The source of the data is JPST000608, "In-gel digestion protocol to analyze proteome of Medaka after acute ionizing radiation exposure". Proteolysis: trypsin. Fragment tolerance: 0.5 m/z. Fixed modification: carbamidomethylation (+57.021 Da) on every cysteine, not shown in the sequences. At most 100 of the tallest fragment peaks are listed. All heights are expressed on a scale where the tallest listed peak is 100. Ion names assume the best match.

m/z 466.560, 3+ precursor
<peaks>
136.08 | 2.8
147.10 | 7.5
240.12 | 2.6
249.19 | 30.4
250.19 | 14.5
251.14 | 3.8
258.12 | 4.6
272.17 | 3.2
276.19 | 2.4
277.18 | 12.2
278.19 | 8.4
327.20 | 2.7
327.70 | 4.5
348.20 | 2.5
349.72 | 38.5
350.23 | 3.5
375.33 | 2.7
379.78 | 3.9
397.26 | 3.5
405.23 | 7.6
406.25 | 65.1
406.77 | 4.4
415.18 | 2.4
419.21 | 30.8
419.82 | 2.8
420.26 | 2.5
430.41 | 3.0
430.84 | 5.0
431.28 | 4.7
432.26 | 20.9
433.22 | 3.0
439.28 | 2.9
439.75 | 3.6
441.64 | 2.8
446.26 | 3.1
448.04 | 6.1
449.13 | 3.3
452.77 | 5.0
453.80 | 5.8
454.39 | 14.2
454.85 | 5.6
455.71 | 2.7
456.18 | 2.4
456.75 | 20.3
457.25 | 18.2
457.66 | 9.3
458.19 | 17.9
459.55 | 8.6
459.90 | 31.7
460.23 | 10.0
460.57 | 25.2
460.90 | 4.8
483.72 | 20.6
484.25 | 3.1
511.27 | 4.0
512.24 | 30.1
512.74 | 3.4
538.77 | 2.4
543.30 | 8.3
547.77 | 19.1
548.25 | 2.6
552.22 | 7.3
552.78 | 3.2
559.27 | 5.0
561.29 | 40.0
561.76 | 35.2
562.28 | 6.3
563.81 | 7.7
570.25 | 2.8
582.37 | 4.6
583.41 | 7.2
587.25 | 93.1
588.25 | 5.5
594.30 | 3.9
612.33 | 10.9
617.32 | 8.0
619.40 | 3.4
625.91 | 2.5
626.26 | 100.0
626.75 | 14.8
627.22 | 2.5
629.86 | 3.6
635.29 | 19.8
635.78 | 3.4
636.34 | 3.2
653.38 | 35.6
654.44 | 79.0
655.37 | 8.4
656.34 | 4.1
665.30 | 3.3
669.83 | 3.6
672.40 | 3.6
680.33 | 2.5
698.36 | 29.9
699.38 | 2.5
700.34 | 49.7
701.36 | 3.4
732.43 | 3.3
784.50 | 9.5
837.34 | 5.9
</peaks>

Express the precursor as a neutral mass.
Computed: 1396.658 Da. Method: (m/z − 1.00728) × 3.

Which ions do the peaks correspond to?
ion	m/z
y1 +K	147.10
y2 +E	276.19
y3 +V	375.33
y4 +G	432.26
y5 +E	561.29
y6 +H	698.36
y6++	349.72
y7++ +I	406.25
y10++ +GEE	563.81
b2 +RD	272.17
b5 +GEE	587.25
b6 +I	700.34
b7 +H	837.34
b7++	419.21
b8++ +E	483.72
b9++ +G	512.24
b10++ +V	561.76
b11++ +E	626.26
y2-H2O	258.12
y5-H2O	543.30
y11-H2O++	612.33
b5-NH3	570.25
precursor-H2O+++	460.57
y4 M+1	433.22
b5 M+1	588.25
y6 M+1	699.38
b6 M+1	701.36

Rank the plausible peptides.
* RDGEEIHEGVEK	firm, 99%

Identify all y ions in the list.
y1, y2, y3, y4, y5, y6, y7 and y10.